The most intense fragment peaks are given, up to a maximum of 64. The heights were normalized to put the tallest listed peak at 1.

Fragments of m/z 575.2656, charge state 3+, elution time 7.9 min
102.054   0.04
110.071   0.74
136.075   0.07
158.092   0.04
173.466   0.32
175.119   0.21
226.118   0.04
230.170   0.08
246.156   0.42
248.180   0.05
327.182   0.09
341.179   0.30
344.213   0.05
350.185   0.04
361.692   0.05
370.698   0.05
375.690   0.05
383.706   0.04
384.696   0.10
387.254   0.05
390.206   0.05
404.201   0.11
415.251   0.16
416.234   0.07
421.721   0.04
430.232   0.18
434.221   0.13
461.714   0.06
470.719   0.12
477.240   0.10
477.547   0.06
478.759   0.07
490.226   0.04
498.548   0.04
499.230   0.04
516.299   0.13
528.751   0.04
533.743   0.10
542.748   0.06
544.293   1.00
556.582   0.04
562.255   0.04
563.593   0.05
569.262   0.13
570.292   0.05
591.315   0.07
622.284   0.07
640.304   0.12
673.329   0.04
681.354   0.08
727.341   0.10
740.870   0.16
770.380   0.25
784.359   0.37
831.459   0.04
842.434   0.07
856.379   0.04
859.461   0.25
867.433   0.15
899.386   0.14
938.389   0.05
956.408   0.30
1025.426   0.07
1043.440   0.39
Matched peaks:
175.119  y1+ +R
390.206  y3+ +SQ
477.240  y4+ +S
640.304  y5+ +Y
727.341  y6+ +S
784.359  y7+ +G
899.386  y8+ +D
956.408  y9+ +G
1043.440  y10+ +S
344.213  b1+ +(+229.16)-N
415.251  b2+ +A
544.293  b3+ +E
681.354  b4+ +H
341.179  b4++
384.696  b5++ +S
470.719  b7++ +GD
499.230  b8++ +G
542.748  b9++ +S
158.092  y1-NH3+
938.389  y9-H2O+
1025.426  y10-H2O+
375.690  b5-H2O++
404.201  b6-H2O++
461.714  b7-H2O++
490.226  b8-H2O++
533.743  b9-H2O++
387.254  a2+
516.299  a3+
569.262  p-H2O+++
102.054  Imm-E
110.071  Imm-H
136.075  Imm-Y
230.170  whole tag
Best hit: (+229.16)-NAEHSGDGSYSSQR 0.99
Mods: a TMT 6/10/11-plex tag on the N-terminus
Calculated monoisotopic mass: 1722.7760 Da
Intensity explained: 64%
Cleavages seen: 12 of 13
From protein: Heterokaryon incompatibility protein HET-C-like protein (CTHT_0006940, G0RYJ7)
Species: Chaetomium thermophilum
Precursor neutral mass: 1722.775 Da
Order not shown by the fragments: S12-Q13

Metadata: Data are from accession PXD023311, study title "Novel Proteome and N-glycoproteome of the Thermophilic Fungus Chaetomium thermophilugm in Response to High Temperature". Organism: Thermochaetoides thermophila. Experimental condition: strain: CGMCC 3.17990; material: mycelium; medium: CCM medium; time: 3 days growth; temperature: 30, 50 and 55 °C mixed in one TMT set; fraction: 1. Proteins were cut into peptides with trypsin. Spectra were recorded on Q Exactive Plus using HCD fragmentation.